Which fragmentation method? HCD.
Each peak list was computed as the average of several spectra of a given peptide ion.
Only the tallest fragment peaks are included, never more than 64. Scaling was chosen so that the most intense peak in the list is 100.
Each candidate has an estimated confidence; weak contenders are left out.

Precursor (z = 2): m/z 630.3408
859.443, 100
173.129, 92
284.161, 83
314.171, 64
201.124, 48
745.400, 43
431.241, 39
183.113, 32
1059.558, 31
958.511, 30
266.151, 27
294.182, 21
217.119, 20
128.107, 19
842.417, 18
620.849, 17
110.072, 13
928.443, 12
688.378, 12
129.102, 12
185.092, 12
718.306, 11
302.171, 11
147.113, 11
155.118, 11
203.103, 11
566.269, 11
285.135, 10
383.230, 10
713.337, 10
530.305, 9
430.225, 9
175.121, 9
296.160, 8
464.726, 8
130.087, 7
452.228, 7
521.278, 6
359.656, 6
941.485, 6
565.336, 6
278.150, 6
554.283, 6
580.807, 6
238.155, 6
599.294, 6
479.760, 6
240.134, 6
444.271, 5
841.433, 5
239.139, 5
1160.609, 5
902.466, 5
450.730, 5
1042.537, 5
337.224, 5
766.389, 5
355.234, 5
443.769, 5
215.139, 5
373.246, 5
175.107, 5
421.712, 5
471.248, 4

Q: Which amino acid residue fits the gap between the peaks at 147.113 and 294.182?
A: Gap of 147.069 observed, consistent with residue mass 147.068 for phenylalanine (F).

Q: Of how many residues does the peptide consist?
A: The peptide has 12 residues.

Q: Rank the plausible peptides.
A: VTTVNGGTVHFK
Chance of being right: 99%

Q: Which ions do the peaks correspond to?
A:
immonium H	110.072
y1-H2O	129.102
y1-NH3	130.087
y1	147.113
a2	173.129
int TT-CO	175.107
b2-H2O	183.113
int TT-H2O	185.092
b2	201.124
int TT	203.103
b3-H2O	284.161
int HF	285.135
y2	294.182
b3	302.171
b4-H2O	383.230
y8-NH3 2+	421.712
y8 2+	430.225
y3	431.241
y9-NH3 2+	471.248
y9 2+	479.760
y10-H2O 2+	521.278
y4	530.305
y11 2+	580.807
y6	688.378
y7	745.400
y8-H2O	841.433
y8-NH3	842.417
y8	859.443
y9-NH3	941.485
y9	958.511
y10-NH3	1042.537
y10	1059.558
y11	1160.609

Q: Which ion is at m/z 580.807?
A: Ion y11 2+ is the peak at m/z 580.807: the last 11 residues (TTVNGGTVHFK), charge 2+.

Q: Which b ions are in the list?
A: b2 and b3.